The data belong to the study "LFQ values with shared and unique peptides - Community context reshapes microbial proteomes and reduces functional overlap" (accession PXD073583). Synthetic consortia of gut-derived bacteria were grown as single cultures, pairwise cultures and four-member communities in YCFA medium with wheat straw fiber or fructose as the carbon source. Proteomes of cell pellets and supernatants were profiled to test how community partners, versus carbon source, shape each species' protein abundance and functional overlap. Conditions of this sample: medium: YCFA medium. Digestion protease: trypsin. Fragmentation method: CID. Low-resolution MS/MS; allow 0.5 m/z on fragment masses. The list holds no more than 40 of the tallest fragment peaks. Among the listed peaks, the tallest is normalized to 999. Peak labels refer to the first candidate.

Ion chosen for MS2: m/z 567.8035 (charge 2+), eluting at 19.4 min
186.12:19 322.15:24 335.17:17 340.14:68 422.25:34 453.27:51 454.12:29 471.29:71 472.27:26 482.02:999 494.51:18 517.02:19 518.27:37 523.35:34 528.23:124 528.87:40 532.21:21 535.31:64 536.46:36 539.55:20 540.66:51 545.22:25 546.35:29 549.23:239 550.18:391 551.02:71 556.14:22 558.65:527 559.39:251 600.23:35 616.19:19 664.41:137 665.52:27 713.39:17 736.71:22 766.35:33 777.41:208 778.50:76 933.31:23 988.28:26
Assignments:
335.17: y3 +STK
422.25: y4 +S
535.31: y5 +L
664.41: y6 +E
777.41: y7 +I
482.02: y9(2+) +GK
471.29: b5
600.23: b6 +E
713.39: b7 +L
518.27: y5-NH3
340.14: b4-H2O
558.65: prec-H2O(2+)
472.27: b5+i
665.52: y6+i
778.50: y7+i
Suggested sequence: GDGKIELSSTK, probability 0.99
Mods: none
Elemental formula: C47H83N13O19
Monoisotopic mass: 1133.5928 Da
Precursor mass error: -0.3 ppm
Explained intensity: 59%
Cleavages seen: 6 of 10
Source protein: Ig-like domain (Group 2) (SAMN02745229_02748, A0A1M5ZVN4)
Residues: 821-831
Species: Butyrivibrio fibrisolvens
Order taken from the database: G1-D2, G3-K4, S9-K11